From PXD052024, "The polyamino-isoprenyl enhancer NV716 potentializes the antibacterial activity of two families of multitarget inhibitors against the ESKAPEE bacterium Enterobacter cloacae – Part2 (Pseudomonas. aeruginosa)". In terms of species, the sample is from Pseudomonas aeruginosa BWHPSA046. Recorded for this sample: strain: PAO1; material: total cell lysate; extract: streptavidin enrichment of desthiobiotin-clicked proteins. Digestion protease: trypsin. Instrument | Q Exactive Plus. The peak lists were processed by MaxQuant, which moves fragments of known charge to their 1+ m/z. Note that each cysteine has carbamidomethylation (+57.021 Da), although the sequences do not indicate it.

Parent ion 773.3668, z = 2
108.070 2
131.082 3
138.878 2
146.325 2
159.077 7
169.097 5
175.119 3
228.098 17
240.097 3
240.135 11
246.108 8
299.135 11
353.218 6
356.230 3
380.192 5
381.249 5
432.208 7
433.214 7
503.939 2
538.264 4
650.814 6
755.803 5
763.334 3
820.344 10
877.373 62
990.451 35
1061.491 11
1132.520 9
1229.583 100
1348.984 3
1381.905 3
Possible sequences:
1. SASAPAALGGSQDSGNR | firm, 99%
PTMs: none; Chemical formula: C60H100N22O26; Monoisotopic mass: 1544.7179 Da; Mass error: +0.7 ppm; Observed mass: 1544.719 Da; Order taken from the database: S1-A2, S11-D13, S14-N16
Fragment ions:
y1: 175.12
y4: 433.21
y7: 763.33
y8: 820.34
y9: 877.37
y10: 990.45
y11: 1061.49
y12: 1132.52
y13: 1229.58
y14^2: 650.81
b2: 159.08
b3: 246.11
b3-H2O: 228.10
b4-H2O: 299.14
b7-H2O: 538.26
a2: 131.08
int AP: 169.10
int APA: 240.14
int PAAL: 353.22